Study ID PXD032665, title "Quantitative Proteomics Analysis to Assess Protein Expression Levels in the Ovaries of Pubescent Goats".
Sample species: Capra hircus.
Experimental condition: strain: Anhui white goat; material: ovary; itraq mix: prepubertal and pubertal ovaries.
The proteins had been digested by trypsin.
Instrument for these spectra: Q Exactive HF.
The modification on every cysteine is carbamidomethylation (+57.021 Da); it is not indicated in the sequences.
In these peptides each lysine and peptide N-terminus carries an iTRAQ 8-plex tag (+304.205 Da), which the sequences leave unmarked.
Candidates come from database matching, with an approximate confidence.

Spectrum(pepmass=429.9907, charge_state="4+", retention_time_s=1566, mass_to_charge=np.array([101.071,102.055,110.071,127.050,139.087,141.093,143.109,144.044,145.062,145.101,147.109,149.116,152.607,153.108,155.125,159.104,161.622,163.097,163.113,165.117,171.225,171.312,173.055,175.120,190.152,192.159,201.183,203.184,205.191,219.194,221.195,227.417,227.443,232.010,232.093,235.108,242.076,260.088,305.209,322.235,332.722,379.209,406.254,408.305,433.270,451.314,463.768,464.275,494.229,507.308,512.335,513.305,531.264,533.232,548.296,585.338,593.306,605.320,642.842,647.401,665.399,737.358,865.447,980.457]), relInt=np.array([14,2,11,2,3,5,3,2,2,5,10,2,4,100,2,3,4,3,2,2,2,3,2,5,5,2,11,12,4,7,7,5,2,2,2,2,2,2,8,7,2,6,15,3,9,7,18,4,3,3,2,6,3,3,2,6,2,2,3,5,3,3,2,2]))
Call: QDGSVDFGRK
Posterior probability: 0.99
Mods: only the fixed ones
Formula: C60[13C]14H121N21[15N]2O23
Monoisotopic mass: 1715.9416 Da
Organism: Capra hircus
Precursor neutral mass: 1715.934 Da
Residues whose order the peaks leave open: G8-R9
Fragment ions:
  451.314 y1
  332.722 y3++
  406.254 y4++
  463.768 y5++
  513.305 y6++
  585.338 y8++
  642.842 y9++
  433.270 b1
  548.296 b2
  605.320 b3
  647.401 y3-NH3
  531.264 b2-NH3
  242.076 internal-DGS-H2O
  260.088 internal-DGS
  101.071 Imm-Q
  305.209 intact tag